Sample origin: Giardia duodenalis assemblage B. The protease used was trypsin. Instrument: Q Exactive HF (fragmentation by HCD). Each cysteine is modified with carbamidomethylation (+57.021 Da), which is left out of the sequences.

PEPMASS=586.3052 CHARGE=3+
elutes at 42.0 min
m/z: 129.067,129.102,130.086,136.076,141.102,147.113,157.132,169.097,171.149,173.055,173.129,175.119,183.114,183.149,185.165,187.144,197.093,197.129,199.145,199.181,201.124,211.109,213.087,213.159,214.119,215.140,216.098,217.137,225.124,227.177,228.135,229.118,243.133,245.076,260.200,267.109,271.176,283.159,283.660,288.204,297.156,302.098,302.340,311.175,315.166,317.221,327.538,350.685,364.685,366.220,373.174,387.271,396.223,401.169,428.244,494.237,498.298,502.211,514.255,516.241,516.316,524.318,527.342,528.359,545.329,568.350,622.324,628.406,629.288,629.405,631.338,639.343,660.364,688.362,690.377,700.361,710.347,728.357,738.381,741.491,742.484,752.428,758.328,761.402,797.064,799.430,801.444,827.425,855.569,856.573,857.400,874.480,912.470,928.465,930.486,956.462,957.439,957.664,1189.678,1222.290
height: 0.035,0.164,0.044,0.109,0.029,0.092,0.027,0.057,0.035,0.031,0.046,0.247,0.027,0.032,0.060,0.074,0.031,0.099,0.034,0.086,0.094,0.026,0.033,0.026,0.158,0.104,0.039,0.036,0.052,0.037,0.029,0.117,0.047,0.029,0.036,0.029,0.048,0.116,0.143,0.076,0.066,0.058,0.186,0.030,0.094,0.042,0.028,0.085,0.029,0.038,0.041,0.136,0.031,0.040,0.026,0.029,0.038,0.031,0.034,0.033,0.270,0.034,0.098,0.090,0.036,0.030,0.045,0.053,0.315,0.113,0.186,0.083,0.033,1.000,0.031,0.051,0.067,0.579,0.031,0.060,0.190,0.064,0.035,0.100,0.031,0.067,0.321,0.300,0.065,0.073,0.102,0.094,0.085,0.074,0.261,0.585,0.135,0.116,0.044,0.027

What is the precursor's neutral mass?
Computed: 1755.894 Da. Method: (m/z − 1.00728) × 3.

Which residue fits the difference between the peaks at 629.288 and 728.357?
That is a gap of 99.069, so it matches valine (V) (residue mass 99.068).

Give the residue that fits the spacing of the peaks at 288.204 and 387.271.
The observed gap, 99.067, agrees with the residue mass of valine (V), 99.068.

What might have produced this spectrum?
VDREEVVELGDEVLR [firm]

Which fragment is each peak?
- 171.15: VV-CO internal
- 173.06: GD internal
- 175.12: y1
- 185.17: VL-CO internal
- 197.09: b2-H2O
- 199.15: VV internal
- 201.12: EV-CO internal
- 211.11: EV-H2O internal
- 213.16: VL internal
- 215.14: EL-CO internal
- 225.12: EL-H2O internal
- 229.12: EV internal
- 243.13: EL internal
- 245.08: DE internal
- 271.18: y2-NH3
- 288.20: y2
- 302.10: GDE internal
- 364.69: b6++
- 387.27: y3
- 401.17: GDEV internal
- 498.30: y4-H2O
- 516.32: y4
- 629.29: b5
- 631.34: y5
- 688.36: y6
- 700.36: a6
- 710.35: b6-H2O
- 728.36: b6
- 799.43: a7
- 801.44: y7
- 827.43: b7
- 912.47: y8-H2O
- 930.49: y8
- 956.46: b8
Likely co-fragmented peptide: VNTLITPLGLK (2+, m/z 584.87): y1 147.11, b2 214.12, b3 315.17, y3 317.22, y6 628.41, y7 741.49